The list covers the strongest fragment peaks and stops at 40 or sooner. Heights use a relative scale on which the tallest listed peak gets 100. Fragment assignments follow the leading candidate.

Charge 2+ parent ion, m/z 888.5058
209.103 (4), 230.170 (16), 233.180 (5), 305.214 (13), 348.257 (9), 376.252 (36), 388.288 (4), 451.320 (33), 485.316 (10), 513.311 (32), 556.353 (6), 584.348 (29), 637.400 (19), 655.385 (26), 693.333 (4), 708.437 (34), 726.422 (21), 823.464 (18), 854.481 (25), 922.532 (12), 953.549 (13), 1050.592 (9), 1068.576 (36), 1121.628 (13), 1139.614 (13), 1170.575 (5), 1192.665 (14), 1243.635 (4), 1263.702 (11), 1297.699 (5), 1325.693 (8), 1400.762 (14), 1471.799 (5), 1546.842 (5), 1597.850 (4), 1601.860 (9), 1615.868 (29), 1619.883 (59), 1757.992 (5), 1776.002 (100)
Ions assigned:
mz,ion
451.320,y1 +K(+304.21)
637.400,y2 +W
708.437,y3 +A
823.464,y4 +D
922.532,y5 +V
1050.592,y6 +Q
1121.628,y7 +A
1192.665,y8 +A
1263.702,y9 +A
1400.762,y10 +H
376.252,b1 +(+304.21)-A
513.311,b2 +H
584.348,b3 +A
655.385,b4 +A
726.422,b5 +A
854.481,b6 +Q
953.549,b7 +V
1068.576,b8 +D
1139.614,b9 +A
1325.693,b10 +W
348.257,a1
485.316,a2
556.353,a3
1297.699,a10
1776.002,precursor
209.103,HA internal
305.214,tag ion
Call: (+304.21)-AHAAAQVDAWK(+304.21), probability 0.99
Chemical formula: C68[13C]14H128N18[15N]4O21; Calculated monoisotopic mass: 1774.9975 Da; Mass error: -0.3 ppm; Share of listed intensity explained: 79%; Protein: Acyl-coenzyme A thioesterase 1-like (LOC103063836, A0A9F2WIP3)

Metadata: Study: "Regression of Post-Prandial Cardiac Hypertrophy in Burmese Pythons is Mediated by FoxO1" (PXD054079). Source organism: Python bivittatus. Conditions of this sample: material: heart ventricle tissue; mixed: pooled feeding timepoints (TMT multiplex). Proteins were subjected to digestion with trypsin. Analysis was carried out on Q Exactive HF-X. Fragments with a clear isotope pattern were recalculated as singly charged ions.